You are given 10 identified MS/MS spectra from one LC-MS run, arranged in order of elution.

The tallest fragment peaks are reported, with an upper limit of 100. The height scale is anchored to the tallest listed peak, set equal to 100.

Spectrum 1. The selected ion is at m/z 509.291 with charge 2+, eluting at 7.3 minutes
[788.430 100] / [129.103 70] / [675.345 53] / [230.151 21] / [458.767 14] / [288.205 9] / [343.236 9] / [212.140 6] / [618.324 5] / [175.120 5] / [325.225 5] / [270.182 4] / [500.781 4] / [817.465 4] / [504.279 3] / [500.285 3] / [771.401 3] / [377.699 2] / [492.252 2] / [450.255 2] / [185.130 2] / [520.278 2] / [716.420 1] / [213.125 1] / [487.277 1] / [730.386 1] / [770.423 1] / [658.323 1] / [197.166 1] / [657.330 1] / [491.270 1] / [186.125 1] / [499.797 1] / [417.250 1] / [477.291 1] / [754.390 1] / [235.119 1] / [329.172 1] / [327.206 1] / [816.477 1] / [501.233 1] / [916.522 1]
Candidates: {"TKLGNSEIR": 0.99}
Source protein: DNA gyrase subunit B (gyrB, A0A8S0WL58)
Residues: 379-387
Peaks accounted for: y1 (175.120); b2-H2O (212.140); b2-NH3 (213.125); b2 (230.151); y2 (288.205); b3-H2O (325.225); y6-H2O 2+ (329.172); b3 (343.236); y3 (417.250); y8-NH3 2+ (450.255); y8 2+ (458.767); precursor-H2O 2+ (500.285); precursor-NH3 2+ (500.781); y4 (504.279); y5 (618.324); y6-H2O (657.330); y6-NH3 (658.323); y6 (675.345); y7-H2O (770.423); y7-NH3 (771.401); y7 (788.430); y8 (916.522)

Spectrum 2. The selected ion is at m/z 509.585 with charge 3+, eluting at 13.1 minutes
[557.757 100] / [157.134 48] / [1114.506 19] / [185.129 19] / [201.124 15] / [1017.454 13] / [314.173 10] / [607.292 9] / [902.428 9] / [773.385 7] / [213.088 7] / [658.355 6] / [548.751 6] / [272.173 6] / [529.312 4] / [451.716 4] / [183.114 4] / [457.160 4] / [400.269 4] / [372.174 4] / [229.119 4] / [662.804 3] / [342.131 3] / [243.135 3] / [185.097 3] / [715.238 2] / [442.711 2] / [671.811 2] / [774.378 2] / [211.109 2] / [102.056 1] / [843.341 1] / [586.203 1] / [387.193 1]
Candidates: {"AIEVPDEDEEKPR": 0.99}
Source protein: CoB--CoM heterodisulfide reductase 1 iron-sulfur subunit A (DEACI_0457, A0A8S0W1S7)
Residues: 593-605
Peaks accounted for: imm(E) (102.056); a2 (157.134); b2 (185.129); int EV-CO (201.124); int EV-H2O (211.109); int PD (213.088); int EV (229.119); int IE (243.135); y2 (272.173); b3 (314.173); int PDE (342.131); y6 2+ (387.193); y3 (400.269); y7-H2O 2+ (442.711); y7 2+ (451.716); int PDED (457.160); y4 (529.312); y9-H2O 2+ (548.751); y9 2+ (557.757); int PDEDE (586.203); y10 2+ (607.292); y5 (658.355); y11-H2O 2+ (662.804); y11 2+ (671.811); y6 (773.385); y7 (902.428); y8 (1017.454); y9 (1114.506)

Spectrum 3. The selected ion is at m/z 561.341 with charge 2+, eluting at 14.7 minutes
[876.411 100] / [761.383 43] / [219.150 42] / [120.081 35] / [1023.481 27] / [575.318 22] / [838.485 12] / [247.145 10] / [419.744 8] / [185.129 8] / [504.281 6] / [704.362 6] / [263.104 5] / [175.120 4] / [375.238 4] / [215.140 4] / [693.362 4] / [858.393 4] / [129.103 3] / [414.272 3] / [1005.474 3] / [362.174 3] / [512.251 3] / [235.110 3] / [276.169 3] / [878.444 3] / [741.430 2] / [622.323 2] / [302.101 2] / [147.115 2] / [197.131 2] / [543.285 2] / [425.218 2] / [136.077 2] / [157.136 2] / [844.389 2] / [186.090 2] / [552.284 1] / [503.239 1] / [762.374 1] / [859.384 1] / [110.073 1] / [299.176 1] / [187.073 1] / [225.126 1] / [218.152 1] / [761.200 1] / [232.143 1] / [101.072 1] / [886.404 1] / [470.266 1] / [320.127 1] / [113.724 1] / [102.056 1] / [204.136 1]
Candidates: {"LAVPAQQPIGK": 0.90}
Source protein: ABC transporter (DEACI_2557, A0A8S0XC20)
Residues: 119-129
Peaks accounted for: imm(Q) (101.072); y1-H2O (129.103); y1 (147.115); a2 (157.136); b2 (185.129); y2 (204.136); y4 (414.272); y8 2+ (419.744); y7 (741.430); y8 (838.485)
Apparently also in the isolation window: VFDGEAEVTR (2+, m/z 561.78): y1 (175.120); b2 (247.145); y2 (276.169); b3 (362.174); y3 (375.238); y4 (504.281); y5 (575.318); y6 (704.362); y7 (761.383); y8 (876.411); y9 (1023.481)

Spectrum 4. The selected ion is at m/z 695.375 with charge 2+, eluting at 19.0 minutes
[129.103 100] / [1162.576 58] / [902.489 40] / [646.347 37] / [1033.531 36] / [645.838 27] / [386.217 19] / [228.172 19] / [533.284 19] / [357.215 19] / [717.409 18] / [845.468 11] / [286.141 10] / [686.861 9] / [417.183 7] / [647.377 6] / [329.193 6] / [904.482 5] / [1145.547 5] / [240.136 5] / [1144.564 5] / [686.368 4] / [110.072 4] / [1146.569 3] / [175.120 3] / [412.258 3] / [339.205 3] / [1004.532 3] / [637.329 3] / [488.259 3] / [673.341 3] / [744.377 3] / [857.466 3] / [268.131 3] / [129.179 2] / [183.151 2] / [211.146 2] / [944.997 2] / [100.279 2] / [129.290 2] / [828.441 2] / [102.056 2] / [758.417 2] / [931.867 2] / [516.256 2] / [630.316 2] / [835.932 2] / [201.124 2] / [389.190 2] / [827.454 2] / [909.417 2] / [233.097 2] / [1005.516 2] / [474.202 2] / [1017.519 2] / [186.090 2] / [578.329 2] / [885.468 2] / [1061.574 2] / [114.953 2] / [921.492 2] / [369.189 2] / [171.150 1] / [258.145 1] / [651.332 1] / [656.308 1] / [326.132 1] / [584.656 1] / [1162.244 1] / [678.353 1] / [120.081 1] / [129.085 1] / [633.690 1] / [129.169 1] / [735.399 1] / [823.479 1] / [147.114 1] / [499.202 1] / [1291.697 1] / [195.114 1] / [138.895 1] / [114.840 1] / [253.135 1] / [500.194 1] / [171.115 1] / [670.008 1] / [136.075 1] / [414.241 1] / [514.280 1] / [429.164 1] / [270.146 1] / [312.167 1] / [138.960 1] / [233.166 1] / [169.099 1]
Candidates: {"VKEMGQALFGPGR": 0.99}
Source protein: Multimeric flavodoxin WrbA (DEACI_2590, A0A8S0W8M1)
Residues: 170-182
Peaks accounted for: imm(E) (102.056); imm(F) (120.081); y1 (175.120); int GQ (186.090); b2-NH3 (211.146); b2 (228.172); int KE-H2O (240.136); int KE (258.145); y3-NH3 (312.167); y3 (329.193); b3-H2O (339.205); b3 (357.215); y4-NH3 (369.189); y4 (386.217); int KEM (389.190); b4 (488.259); y5-NH3 (516.256); y5 (533.284); y12-NH3 2+ (637.329); y12 2+ (645.838); b6-NH3 (656.308); b6 (673.341); precursor-H2O 2+ (686.368); precursor-NH3 2+ (686.861); y7 (717.409); b7 (744.377); y8-NH3 (828.441); y8 (845.468); b8 (857.466); y9-NH3 (885.468); y9 (902.489); b9 (1004.532); y10 (1033.531); y11-H2O (1144.564); y11-NH3 (1145.547); y11 (1162.576)

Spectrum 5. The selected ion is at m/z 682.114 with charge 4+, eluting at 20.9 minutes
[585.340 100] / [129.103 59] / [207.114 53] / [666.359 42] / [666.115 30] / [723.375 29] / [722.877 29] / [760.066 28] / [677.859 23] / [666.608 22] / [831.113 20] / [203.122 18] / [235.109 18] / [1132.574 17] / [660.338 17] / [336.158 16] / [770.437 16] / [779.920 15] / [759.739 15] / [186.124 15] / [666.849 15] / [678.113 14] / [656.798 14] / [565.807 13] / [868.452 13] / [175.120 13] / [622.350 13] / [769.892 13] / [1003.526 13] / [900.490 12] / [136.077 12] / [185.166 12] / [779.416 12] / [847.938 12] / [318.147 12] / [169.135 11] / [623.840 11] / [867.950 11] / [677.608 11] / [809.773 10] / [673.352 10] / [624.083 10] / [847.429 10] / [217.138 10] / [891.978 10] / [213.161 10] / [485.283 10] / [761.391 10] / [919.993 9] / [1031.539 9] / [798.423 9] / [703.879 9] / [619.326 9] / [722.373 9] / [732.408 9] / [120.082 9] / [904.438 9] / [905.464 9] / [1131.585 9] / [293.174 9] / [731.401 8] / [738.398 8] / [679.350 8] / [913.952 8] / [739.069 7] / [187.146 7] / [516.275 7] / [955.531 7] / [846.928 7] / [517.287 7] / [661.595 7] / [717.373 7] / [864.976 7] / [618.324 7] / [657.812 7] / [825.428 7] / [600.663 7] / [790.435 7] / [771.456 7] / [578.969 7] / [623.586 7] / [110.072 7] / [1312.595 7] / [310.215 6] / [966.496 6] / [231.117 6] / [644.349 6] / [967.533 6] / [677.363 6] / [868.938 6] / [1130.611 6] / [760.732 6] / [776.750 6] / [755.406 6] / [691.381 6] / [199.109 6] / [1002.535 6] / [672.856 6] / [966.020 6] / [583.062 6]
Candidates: {"SFTIKNVKDGNDYIVNM[+15.9949]GKPEIAR": 0.99}
Source protein: Flotillin, C-terminal domain protein (DEACI_0823, A0A8S0WWC2)
Residues: 172-195
Peaks accounted for: imm(F) (120.082); imm(Y) (136.077); y1 (175.120); a2 (207.114); b2 (235.109); y5 2+ (293.174); b3-H2O (318.147); b3 (336.158); y9 2+ (516.275); b9 2+ (517.287); y10 2+ (565.807); y5 (585.340); y11 2+ (622.350); y22 4+ (623.586); y22 4+ M+1 (623.840); b12 2+ (660.338); precursor-H2O 4+ (677.608); precursor-NH3 4+ (677.859); precursor-NH3 4+ M+1 (678.113); b6 (691.381); y12 2+ (703.879); y20 3+ (759.739); y13 2+ (761.391); b7 (790.435); b14 2+ (798.423); y22 3+ (831.113); y15 2+ (846.928); y15 2+ M+1 (847.429); b15 2+ (847.938); y16 2+ (904.438); y9-CH4SO (967.533); y9 (1031.539); y10 (1130.611)

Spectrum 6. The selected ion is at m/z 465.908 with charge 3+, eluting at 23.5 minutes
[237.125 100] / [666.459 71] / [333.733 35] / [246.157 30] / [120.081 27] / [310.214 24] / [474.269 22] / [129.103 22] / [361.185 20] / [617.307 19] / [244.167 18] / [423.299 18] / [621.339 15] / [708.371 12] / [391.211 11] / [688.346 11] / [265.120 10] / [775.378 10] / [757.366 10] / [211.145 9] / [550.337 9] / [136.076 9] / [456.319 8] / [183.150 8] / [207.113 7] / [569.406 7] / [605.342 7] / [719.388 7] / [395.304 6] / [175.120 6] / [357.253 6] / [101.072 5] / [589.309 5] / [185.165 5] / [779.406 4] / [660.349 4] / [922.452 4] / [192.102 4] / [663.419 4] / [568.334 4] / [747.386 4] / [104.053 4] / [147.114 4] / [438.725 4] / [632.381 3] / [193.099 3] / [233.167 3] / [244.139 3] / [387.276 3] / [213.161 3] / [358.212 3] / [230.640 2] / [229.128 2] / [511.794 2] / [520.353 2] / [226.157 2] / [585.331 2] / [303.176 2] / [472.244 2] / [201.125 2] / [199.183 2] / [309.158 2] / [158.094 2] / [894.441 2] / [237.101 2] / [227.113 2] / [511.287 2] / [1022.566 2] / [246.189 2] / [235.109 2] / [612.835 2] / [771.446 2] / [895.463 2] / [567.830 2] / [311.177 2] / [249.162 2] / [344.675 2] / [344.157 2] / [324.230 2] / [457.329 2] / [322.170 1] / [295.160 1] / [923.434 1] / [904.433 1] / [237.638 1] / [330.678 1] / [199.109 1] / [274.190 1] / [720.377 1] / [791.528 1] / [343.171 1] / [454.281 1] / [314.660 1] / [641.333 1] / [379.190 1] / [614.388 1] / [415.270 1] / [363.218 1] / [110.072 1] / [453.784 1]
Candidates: {"SRFPEASFIDAR": 0.99}
Source protein: Amidohydrolase family (DEACI_0295, A0A8S0VYG4)
Residues: 42-53
Peaks accounted for: imm(F) (120.081); y1-NH3 (158.094); y1 (175.120); b2-NH3 (227.113); y2-NH3 (229.128); y4 2+ (237.638); b2 (244.139); y2 (246.157); b5 2+ (309.158); y5 2+ (311.177); y3-H2O (343.171); y3-NH3 (344.157); b6 2+ (344.675); y3 (361.185); a3 (363.218); b7-H2O 2+ (379.190); b3 (391.211); y4 (474.269); a5 (589.309); b5 (617.307); y5 (621.339); a6 (660.349); b6 (688.346); y6 (708.371); a7 (747.386); b7-H2O (757.366); b7 (775.378); y7 (779.406); b8-H2O (904.433); b8 (922.452)
Apparently also in the isolation window: TYPLVLPK (2+, m/z 465.79): y1 (147.114); y2 (244.167); b2 (265.120); y3 (357.253); y4 (456.319); y5 (569.406); y6 (666.459)

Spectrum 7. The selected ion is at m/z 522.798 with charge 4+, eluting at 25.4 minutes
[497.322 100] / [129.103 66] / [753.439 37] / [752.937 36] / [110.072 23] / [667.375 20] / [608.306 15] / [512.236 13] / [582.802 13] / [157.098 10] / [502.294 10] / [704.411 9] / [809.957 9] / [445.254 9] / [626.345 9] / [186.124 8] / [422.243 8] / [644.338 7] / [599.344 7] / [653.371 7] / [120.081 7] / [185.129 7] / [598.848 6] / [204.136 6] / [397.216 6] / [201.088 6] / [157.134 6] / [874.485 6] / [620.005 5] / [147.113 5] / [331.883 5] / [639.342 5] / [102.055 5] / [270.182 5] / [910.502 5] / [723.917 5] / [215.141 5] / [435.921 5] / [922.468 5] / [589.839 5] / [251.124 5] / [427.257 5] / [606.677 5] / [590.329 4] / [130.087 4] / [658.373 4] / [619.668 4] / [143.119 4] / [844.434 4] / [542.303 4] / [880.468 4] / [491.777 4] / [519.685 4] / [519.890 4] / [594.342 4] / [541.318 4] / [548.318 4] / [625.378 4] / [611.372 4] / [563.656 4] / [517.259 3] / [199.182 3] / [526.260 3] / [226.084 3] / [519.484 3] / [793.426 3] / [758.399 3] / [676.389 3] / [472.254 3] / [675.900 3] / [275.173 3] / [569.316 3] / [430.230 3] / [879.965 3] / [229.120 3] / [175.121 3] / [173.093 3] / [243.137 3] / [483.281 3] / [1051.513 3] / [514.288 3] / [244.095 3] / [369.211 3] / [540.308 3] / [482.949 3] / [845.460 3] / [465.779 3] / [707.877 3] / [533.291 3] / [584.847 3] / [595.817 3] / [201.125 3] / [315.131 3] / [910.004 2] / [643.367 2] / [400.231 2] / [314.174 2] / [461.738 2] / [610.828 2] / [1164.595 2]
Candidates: {"GVLAENPGEIDPRKVLGPAR": 0.99}
Source protein: D-tagatose-1,6-bisphosphate aldolase subunit GatY (DEACI_0378, A0A8S0WVP0)
Residues: 245-264
Peaks accounted for: imm(E) (102.055); a2 (129.103); b2 (157.098); int LA-CO (157.134); int AE-CO (173.093); y1 (175.121); int LA (185.129); int AE (201.088); int ID-CO (201.125); int EI-CO (215.141); int EN-H2O (226.084); int ID (229.120); int EI (243.137); int EN (244.095); b3 (270.182); int LAE (314.174); int AEN (315.131); y9 3+ (331.883); y4 (400.231); y9 2+ (497.322); y14 3+ (502.294); int PGEID (512.236); y15 3+ (540.308); b16 3+ (563.656); y12 2+ (675.900); y13 2+ (704.411); y14 2+ (752.937); y14 2+ M+1 (753.439); y15 2+ (809.957); y16 2+ (874.485); y17 2+ (910.004); y17 2+ M+1 (910.502)
Apparently also in the isolation window: GLRGGQGKVEITHILEEGKGEFAGK (5+, m/z 522.89): y1 (147.113); y2 (204.136); y3 (275.173); y4 (422.243); b6 (569.316); y6 (608.306); y8 (793.426); y9 (922.468); y10 (1051.513); y11 (1164.595)

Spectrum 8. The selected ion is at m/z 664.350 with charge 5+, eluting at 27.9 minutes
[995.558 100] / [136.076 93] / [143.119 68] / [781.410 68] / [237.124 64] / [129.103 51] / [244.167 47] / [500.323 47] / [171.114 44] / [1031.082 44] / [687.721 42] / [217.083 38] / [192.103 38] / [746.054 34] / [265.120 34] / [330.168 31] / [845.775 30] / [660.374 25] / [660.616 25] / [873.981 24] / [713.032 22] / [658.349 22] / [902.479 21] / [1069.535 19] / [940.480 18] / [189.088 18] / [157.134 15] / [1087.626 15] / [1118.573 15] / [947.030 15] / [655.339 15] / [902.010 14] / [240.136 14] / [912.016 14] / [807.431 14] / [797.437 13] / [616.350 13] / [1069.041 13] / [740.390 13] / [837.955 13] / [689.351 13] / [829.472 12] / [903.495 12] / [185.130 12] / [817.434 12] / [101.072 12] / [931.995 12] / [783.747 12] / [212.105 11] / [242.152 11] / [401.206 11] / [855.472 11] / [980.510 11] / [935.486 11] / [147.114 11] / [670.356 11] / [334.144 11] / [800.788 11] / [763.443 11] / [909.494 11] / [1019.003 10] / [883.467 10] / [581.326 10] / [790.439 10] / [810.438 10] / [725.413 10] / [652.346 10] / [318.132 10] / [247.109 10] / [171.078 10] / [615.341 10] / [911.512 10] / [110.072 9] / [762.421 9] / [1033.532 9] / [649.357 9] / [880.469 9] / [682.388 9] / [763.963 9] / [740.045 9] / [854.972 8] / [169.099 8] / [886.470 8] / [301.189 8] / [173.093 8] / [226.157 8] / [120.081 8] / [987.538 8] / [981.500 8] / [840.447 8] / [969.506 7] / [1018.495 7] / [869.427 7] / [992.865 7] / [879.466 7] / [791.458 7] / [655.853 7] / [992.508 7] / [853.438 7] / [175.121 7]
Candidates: {"AVATGVNGIDAIVAGHTHALFGQHTYTDPAGKK": 0.99}
Source protein: Bacterial capsule synthesis protein PGA_cap YfkN (DEACI_0585, A0A8S0WNU7)
Residues: 756-788
Peaks accounted for: imm(Q) (101.072); imm(H) (110.072); imm(F) (120.081); y1-H2O (129.103); imm(Y) (136.076); a2 (143.119); y1 (147.114); b2 (171.114); b3 (242.152); y5 (500.323); y6 (615.341); b8-H2O (652.346); b8 (670.356); y19 3+ (689.351); y20 3+ (713.032); y21 3+ (746.054); y22 3+ (783.747); y23 3+ (807.431); y15 2+ (817.434); y24 3+ (845.775); y8 (879.466); b10-H2O (880.469); y25 3+ (883.467); y26 3+ (902.479); y27 3+ (940.480); b11 (969.506); y9 (980.510); y29 3+ (992.508); y19 2+ (1033.532); y20 2+ (1069.041); y20 2+ M+1 (1069.535); y21 2+ (1118.573)

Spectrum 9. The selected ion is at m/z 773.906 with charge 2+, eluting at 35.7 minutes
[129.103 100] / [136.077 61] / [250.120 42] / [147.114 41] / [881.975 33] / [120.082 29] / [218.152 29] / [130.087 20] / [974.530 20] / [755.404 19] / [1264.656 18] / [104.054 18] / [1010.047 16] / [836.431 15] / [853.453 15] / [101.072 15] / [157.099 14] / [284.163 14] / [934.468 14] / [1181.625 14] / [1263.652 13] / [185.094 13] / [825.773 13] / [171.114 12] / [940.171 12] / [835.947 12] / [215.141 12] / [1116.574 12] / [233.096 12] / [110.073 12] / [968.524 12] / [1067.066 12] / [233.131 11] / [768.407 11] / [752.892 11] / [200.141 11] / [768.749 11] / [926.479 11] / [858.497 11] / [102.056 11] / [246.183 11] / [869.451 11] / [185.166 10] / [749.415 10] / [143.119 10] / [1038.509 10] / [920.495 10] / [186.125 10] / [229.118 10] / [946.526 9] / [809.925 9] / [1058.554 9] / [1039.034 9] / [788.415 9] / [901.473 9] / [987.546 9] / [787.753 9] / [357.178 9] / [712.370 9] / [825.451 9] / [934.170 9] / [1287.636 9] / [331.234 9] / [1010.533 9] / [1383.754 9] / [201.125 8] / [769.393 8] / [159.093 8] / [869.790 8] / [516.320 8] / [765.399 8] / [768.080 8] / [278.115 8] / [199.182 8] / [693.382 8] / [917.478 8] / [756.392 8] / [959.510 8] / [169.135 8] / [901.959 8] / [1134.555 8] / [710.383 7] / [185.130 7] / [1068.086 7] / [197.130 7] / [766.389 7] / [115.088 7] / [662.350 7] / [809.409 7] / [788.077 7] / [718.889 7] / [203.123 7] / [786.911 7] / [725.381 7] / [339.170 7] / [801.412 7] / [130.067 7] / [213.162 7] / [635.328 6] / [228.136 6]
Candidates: {"SPVFEEGVEELIAK": 0.99}
Source protein: UDP-glucose 6-dehydrogenase (DEACI_2094, A0A8S0WR88)
Residues: 44-57
Peaks accounted for: imm(E) (102.056); imm(F) (120.082); y1-H2O (129.103); y1-NH3 (130.087); y1 (147.114); a2 (157.099); b2 (185.094); y2-H2O (200.141); y2-NH3 (201.125); y2 (218.152); b3 (284.163); y3 (331.234); precursor-NH3 2+ (765.399); y8 (858.497); y9 (987.546); y10 (1116.574); y11 (1263.652); y11 M+1 (1264.656)

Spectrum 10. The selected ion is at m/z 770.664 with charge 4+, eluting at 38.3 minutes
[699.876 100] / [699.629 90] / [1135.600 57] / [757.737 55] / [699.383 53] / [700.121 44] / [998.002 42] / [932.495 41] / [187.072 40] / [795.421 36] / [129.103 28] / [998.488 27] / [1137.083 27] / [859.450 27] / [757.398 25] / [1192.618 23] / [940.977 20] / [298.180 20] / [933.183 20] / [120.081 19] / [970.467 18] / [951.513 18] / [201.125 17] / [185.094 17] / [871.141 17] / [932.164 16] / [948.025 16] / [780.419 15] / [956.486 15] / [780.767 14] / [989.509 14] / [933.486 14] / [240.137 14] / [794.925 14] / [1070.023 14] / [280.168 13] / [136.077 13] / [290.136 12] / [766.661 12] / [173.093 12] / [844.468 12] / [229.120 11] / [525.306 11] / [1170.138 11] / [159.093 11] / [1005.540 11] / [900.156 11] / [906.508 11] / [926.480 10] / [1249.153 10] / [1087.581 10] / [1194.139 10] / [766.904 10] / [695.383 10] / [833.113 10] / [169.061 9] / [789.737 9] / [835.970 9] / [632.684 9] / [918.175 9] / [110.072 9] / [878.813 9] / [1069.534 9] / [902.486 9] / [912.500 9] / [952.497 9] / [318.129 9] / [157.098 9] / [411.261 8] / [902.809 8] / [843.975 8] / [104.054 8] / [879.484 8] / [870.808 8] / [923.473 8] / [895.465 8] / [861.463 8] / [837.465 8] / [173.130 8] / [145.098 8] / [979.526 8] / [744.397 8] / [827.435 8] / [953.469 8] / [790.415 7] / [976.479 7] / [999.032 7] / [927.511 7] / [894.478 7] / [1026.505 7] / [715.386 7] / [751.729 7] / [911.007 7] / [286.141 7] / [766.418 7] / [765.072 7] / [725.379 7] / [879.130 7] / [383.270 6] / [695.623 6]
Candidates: {"EGVPSIINPYDAHALEEAIRLRDKMGGK": 0.90}
Source protein: Electron transfer flavoprotein small subunit (DEACI_2541, A0A8S0WZA0)
Residues: 28-55
Peaks accounted for: imm(M) (104.054); imm(H) (110.072); y1-H2O (129.103); imm(Y) (136.077); b2-H2O (169.061); b2 (187.072); b3 (286.141); y20 3+ (757.398); y20 3+ M+1 (757.737); precursor-NH3 4+ (766.418); y21 3+ (795.421); y22 3+ (833.113); y15 2+ (843.975); y23 3+ (870.808); y23 3+ M+1 (871.141); y16 2+ (912.500); y25 3+ (932.164); y25 3+ M+1 (932.495); y17 2+ (948.025); y18 2+ (1005.540); y20 2+ (1135.600); y21 2+ (1192.618); y22 2+ (1249.153)

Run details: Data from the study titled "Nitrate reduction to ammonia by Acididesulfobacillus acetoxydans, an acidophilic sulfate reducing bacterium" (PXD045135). Sample organism: Acididesulfobacillus acetoxydans. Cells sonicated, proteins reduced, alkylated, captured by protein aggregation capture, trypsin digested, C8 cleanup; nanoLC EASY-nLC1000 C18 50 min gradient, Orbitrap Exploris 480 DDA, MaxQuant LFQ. Experimental condition: strain: DSM 29876; material: cells; medium: anoxic basal medium with glycerol and yeast extract; time: mid-exponential phase; treatment: sulfate as electron acceptor (20 mM sulfate). The digest was prepared with trypsin. Instrument: Orbitrap Exploris 480; fragmentation: HCD.